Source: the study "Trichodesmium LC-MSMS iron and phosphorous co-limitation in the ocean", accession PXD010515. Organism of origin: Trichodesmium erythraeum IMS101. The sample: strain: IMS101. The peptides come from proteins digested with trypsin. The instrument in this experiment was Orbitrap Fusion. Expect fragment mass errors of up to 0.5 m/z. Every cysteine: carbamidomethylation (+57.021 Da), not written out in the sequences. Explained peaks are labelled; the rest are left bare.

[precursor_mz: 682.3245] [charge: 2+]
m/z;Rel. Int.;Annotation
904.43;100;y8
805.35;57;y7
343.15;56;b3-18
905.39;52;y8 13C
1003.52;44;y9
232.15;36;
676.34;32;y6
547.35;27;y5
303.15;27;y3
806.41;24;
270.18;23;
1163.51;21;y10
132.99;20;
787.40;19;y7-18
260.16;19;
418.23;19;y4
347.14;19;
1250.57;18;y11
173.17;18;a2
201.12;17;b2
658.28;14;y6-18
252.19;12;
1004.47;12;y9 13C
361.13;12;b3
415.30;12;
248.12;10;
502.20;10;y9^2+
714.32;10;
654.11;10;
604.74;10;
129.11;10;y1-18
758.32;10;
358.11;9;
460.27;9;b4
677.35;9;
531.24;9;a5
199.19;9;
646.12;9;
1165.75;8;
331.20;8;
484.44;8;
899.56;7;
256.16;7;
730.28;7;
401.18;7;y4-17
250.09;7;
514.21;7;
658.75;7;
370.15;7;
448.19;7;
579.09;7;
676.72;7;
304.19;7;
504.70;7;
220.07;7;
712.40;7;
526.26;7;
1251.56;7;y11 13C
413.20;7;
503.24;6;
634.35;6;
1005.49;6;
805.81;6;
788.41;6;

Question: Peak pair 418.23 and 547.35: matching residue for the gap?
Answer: With a residue mass of 129.04, glutamate (E) matches the gap of 129.12.

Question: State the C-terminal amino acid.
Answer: Lysine (K).

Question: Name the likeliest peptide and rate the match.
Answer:
1. ISCVVEEEDGVK (confidence 99%)

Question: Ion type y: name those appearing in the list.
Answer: y3, y4, y5, y6, y7, y8, y9, y10 and y11.

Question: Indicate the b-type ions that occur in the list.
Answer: b2, b3 and b4.

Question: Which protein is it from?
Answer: aspartate kinase (Tery_0087, Q11A81), residues 572 to 583.